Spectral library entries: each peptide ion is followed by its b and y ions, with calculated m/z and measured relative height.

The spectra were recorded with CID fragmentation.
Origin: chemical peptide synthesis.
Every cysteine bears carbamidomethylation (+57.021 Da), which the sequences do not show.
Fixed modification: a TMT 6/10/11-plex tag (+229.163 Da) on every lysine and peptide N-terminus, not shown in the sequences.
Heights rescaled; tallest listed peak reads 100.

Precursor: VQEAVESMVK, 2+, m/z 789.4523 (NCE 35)
329.239 40 b1
376.276 79 y1
411.733 2 y5++
457.297 34 b2
475.344 41 y2
561.307 2 y8++
586.340 74 b3
606.385 24 y3
625.337 1 y9++
657.377 80 b4
693.417 86 y4
756.445 100 b5
822.459 72 y5
885.488 76 b6
921.528 50 y6
972.520 30 b7
992.565 77 y7
1103.560 35 b8
1121.607 38 y8
1202.629 61 b9
1249.666 67 y9

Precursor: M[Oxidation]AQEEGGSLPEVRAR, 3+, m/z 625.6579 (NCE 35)
251.166 33 y4++
364.214 33 y6++
521.294 100 y10++
576.301 33 b3
585.815 83 y11++
705.344 17 b4
727.421 33 y6
834.386 17 b5

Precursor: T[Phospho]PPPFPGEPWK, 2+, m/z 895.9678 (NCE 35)
376.276 3 y1
411.184 38 b1
593.827 1 y8++
642.353 6 y9++
659.408 15 y3
690.879 28 y10++
788.450 2 y4
845.472 2 y5
849.411 5 b5
942.525 12 y6
1132.528 4 b8
1186.646 6 y8
1283.699 6 y9
1380.751 100 y10